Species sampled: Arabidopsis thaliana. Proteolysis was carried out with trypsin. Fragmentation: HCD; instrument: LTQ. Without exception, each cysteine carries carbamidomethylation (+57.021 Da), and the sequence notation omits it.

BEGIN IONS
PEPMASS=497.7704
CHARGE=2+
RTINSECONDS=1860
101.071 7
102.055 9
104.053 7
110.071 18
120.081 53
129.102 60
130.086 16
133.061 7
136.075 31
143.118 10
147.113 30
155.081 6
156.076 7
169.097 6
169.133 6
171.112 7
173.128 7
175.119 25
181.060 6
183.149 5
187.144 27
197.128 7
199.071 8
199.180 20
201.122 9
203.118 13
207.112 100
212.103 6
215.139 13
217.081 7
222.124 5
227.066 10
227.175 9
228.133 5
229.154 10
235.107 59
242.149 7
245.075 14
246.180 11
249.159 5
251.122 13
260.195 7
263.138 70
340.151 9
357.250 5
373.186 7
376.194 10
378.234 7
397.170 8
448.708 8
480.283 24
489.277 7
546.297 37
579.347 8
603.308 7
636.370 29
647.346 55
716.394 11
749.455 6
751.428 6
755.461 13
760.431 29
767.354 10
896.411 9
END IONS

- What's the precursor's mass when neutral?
  That works out to 993.526 Da: (m/z − 1.00728) × 2.

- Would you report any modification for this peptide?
  No, none to report.

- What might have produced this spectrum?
  SFLTGLSNR - 99%

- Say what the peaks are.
  y1	175.119
y3	376.194
y4	489.277
y5	546.297
y6	647.346
y7	760.431
b2	235.107
a2	207.112
imm. F	120.081

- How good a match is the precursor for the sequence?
  The error is +1.9 ppm relative to the theoretical m/z of 497.7694.

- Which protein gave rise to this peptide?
  Probable splicing factor 3A subunit 1 (At1g14650, Q8RXF1), residues 207 to 215 (other genes whose proteins hold it: 1).

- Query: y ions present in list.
  y1, y3, y4, y5, y6 and y7.